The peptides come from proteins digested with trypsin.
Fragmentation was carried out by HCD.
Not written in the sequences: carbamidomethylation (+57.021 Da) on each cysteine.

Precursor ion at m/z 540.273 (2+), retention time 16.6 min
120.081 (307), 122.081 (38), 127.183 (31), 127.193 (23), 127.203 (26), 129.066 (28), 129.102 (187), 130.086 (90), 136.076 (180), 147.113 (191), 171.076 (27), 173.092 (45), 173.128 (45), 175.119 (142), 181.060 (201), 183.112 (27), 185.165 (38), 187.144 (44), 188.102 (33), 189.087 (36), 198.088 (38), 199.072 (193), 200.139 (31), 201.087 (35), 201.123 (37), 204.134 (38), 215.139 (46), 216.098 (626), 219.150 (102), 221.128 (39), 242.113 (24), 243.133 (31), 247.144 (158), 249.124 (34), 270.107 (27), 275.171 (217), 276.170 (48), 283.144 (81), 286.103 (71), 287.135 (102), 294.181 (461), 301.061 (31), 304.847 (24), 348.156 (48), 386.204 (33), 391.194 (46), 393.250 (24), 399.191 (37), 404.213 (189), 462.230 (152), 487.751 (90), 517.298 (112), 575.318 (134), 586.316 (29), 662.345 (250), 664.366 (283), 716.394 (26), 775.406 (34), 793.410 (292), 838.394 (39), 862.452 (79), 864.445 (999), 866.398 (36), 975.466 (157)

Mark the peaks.
147.113: y1; 275.171: y3; 404.213: y4; 517.298: y5; 664.366: y6; 793.410: y7; 864.445: y8; 216.098: b2; 287.135: b3; 129.102: y1-18; 130.086: y1-17; 200.139: y2-18; 201.123: y2-17; 386.204: y4-18; 487.751: y9-18^2; 198.088: b2-18; 199.072: b2-17; 270.107: b3-17; 188.102: a2; 129.066: internal GA; 173.092: internal AE-28; 201.087: internal AE; 215.139: internal IE-28; 243.133: internal IE; 348.156: internal AEF; 120.081: immonium F

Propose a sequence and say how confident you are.
SQAEFIEGAK
Estimated confidence: 99%

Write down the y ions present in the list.
y1, y3, y4, y5, y6, y7 and y8.

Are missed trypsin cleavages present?
It has none.

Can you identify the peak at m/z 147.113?
m/z 147.113 is identified as y1, representing the last residue (K), charge 1+.